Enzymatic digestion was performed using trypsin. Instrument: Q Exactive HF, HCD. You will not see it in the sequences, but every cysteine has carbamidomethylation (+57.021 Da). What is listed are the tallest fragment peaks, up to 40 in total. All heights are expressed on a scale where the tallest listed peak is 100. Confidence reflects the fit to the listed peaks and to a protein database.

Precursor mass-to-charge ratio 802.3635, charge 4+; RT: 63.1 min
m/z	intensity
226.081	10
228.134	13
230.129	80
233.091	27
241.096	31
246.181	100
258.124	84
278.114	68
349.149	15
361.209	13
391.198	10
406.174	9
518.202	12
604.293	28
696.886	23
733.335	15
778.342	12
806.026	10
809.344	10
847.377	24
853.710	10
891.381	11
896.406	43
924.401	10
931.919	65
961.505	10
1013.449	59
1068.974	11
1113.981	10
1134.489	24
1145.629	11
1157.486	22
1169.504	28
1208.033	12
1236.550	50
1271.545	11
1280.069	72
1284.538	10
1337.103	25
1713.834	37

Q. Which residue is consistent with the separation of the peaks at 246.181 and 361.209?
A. Taking the difference yields 115.028, in agreement with aspartate (D), residue mass 115.027.

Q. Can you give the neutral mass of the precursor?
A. 3205.425 Da = 4 × (m/z − 1.00728).

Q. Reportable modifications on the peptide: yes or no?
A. No modification to report.

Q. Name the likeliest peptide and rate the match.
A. WAYNLSGFNQYGLHRDDCLYENEDVK 99%

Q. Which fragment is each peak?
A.
- y2, 246.181
- y3, 361.209
- y5, 604.293
- y6, 733.335
- y7, 896.406
- y9, 1169.504
- y10, 1284.538
- y12++, 778.342
- y15++, 931.919
- y16++, 1013.449
- y18++, 1134.489
- y19++, 1208.033
- y20++, 1236.550
- y21++, 1280.069
- y21+++, 853.710
- b2, 258.124
- y17-NH3++, 1068.974
- y21-NH3++, 1271.545
- b4-NH3, 518.202
- a2, 230.129
- int. NL, 228.134
- int. YN, 278.114
- int. AYN, 349.149
- int. YNL, 391.198
- int. NQY, 406.174

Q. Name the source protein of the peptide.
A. Cytochrome b-c1 complex subunit 7 (UQCR-14, Q9VXI6), residues 19 to 44.

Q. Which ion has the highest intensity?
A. The peak at m/z 246.181 is the ion y2, which here means the last 2 residues (VK), charge 1+.